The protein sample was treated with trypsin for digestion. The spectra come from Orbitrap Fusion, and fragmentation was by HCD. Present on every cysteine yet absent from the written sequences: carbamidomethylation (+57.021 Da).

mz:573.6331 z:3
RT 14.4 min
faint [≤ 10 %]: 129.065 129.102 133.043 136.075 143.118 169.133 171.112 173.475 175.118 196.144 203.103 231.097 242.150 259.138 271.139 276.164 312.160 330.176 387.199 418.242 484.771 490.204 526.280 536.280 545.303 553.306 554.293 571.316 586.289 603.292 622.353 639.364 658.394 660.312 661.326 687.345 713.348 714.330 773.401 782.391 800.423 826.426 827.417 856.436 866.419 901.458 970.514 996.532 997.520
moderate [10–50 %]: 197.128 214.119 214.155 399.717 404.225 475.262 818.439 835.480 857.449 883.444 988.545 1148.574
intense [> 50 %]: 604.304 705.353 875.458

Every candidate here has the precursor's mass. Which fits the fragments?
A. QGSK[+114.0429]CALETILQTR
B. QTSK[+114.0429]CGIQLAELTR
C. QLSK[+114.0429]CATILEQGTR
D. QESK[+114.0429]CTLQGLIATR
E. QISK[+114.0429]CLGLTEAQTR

E fits best.

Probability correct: 0.99
Marked peaks: 133.043 = imm C(cam); 143.118 = int LG-28; 171.112 = int LG; 175.118 = y1; 203.103 = int TE-28; 214.155 = a2; 231.097 = int TE; 242.150 = b2; 259.138 = y2-17; 276.164 = y2; 330.176 = int SK[+114.0429]; 387.199 = y3-17; 404.225 = y3; 475.262 = y4; 490.204 = int SK[+114.0429]C; 553.306 = b4-18; 554.293 = b4-17; 571.316 = b4; 586.289 = y5-18; 603.292 = int ISK[+114.0429]C; 604.304 = y5; 687.345 = y6-18; 705.353 = y6; 713.348 = b5-18; 714.330 = b5-17; 800.423 = y7-18; 818.439 = y7; 826.426 = b6-18; 827.417 = b6-17; 857.449 = y8-18; 875.458 = y8; 883.444 = b7-18; 901.458 = b7; 988.545 = y9; 996.532 = b8-18; 997.520 = b8-17; 1148.574 = y10